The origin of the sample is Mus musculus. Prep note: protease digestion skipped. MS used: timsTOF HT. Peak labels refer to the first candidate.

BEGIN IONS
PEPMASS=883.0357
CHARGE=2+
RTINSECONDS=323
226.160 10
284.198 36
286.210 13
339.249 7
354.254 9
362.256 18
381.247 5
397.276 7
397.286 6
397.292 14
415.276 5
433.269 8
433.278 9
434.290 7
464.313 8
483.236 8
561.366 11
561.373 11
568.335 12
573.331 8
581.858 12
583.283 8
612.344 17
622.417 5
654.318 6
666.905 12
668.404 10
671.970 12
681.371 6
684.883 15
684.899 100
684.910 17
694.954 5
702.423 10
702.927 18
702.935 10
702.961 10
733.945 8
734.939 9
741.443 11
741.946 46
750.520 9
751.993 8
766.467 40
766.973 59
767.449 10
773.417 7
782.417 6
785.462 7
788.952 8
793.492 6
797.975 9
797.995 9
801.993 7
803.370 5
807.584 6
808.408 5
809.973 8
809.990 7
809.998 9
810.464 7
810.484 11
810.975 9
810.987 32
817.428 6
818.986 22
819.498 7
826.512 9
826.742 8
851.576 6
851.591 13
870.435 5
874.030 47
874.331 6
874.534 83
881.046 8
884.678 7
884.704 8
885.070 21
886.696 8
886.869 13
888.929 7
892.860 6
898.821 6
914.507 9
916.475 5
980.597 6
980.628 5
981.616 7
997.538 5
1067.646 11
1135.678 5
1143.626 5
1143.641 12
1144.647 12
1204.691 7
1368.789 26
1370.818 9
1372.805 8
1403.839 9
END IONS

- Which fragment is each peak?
  m/z 433.28: y4
m/z 561.37: y5 +K
m/z 785.46: y7 +SH
m/z 914.51: y8 +E
m/z 1143.64: y10 +KT
m/z 1368.79: y12 +PK
m/z 684.90: y12²⁺
m/z 741.44: y13²⁺ +L
m/z 798.00: y14²⁺ +L
m/z 284.20: b3 +AVL
m/z 397.29: b4 +L
m/z 622.42: b6 +PK
m/z 750.52: b7 +K
m/z 851.58: b8 +T
m/z 980.63: b9 +E
m/z 1067.65: b10 +S
m/z 1204.69: b11 +H
m/z 666.91: b12²⁺ +K
m/z 1403.84: b13 +A
m/z 702.42: b13²⁺
m/z 766.47: b14²⁺ +K
m/z 809.99: b15²⁺ +S
m/z 767.45: y7-H2O
m/z 997.54: y9-H2O
m/z 874.03: prec-H2O²⁺
m/z 874.53: prec-NH3²⁺
m/z 766.97: b14²⁺ iso1
m/z 1144.65: y10 iso1

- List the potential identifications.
  AVLLPKKTESHKAKSK, probability 99%

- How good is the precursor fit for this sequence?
  Theory gives m/z 883.0384; the error is then -3.0 ppm.

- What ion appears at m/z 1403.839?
  m/z 1403.839 is assigned as b13, that is, the first 13 residues (AVLLPKKTESHKA), charge 1+.

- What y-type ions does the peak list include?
  y4, y5, y7, y8, y10, y12, y13 and y14.

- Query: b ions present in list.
  b3, b4, b6, b7, b8, b9, b10, b11, b12, b13, b14 and b15.